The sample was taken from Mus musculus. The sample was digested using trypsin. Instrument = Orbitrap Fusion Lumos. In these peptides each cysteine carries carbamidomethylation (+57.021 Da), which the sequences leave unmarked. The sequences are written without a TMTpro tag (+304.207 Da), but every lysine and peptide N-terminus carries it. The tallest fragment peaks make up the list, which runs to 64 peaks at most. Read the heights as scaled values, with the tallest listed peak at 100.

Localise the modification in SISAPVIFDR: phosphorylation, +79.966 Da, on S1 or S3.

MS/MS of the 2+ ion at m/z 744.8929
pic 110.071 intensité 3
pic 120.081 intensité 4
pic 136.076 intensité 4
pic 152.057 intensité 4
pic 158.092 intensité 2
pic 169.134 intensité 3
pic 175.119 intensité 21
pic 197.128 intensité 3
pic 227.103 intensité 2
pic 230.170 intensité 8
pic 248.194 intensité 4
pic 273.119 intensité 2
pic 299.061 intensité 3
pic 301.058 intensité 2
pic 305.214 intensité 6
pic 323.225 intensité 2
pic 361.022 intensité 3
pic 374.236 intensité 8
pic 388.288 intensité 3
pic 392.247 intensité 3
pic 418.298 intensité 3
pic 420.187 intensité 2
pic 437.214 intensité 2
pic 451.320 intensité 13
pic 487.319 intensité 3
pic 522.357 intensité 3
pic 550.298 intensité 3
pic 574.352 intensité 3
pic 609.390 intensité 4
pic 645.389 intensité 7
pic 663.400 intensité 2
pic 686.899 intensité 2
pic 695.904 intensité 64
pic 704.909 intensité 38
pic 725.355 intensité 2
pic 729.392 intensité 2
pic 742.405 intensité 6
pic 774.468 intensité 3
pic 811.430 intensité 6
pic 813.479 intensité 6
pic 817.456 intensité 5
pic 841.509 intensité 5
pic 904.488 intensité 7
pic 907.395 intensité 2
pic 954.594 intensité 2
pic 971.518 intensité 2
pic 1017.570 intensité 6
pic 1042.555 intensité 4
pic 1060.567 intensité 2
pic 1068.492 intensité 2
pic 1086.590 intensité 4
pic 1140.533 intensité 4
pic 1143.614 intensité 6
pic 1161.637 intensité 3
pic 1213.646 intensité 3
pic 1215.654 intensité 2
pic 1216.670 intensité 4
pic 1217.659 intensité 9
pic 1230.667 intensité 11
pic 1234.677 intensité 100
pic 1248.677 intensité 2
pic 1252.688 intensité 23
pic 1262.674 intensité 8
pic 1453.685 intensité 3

Position of the modification: S1. Written out: S(ph)ISAPVIFDR. Placement on S1 fits y8 at 904.488 and y9 at 1017.570; placement on S3 does not.

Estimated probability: 99%
Annotation: y1 175.119; y3 437.214; y4 550.298; y7 817.456; y8 904.488; y9 1017.570; y1-NH3 158.092; y2-NH3 273.119; y3-NH3 420.187; y6-NH3 729.392; b2-H3PO4 487.319; b3-H3PO4 574.352; b4-H3PO4 645.389; b4-H2O 725.355; b6-H3PO4 841.509; b7-H3PO4 954.594; precursor-H3PO4^2+ 695.904; immonium F 120.081; intact tag 305.214